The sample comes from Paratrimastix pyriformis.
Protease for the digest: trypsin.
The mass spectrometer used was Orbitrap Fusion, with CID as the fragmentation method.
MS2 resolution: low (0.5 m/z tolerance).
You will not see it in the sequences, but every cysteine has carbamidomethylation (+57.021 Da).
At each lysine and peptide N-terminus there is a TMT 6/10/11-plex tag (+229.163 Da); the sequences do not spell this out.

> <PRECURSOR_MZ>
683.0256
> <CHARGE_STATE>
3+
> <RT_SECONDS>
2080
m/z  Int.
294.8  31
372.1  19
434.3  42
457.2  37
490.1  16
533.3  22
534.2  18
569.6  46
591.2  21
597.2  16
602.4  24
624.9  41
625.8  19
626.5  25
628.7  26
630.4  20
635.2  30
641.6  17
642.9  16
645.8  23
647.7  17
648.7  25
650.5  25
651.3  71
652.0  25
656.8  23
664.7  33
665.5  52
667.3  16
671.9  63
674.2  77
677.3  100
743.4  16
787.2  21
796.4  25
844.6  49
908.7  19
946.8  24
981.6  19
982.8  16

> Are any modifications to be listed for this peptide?
No, there is none to report.

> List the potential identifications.
1) AAPQAQAQAHTQSAPQGR (0.99)

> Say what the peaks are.
b2 or y7²⁺ at 372.1, y4 at 457.2, y11²⁺ at 591.2, b4 or y6-H2O at 597.2, b10²⁺ at 602.4, y12²⁺ at 626.5, precursor-H2O³⁺ at 677.3, y7 at 743.4, b6 at 796.4, b15²⁺ or y8 at 844.6, b16²⁺ at 908.7, y9 at 981.6

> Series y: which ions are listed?
y4, y7, y9, y11 and y12.

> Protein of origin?
Conserved oligomeric Golgi complex subunit 1 (COG1) (PAPYR_441, A0ABQ8V0K5), residues 317 to 334.

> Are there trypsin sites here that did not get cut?
No.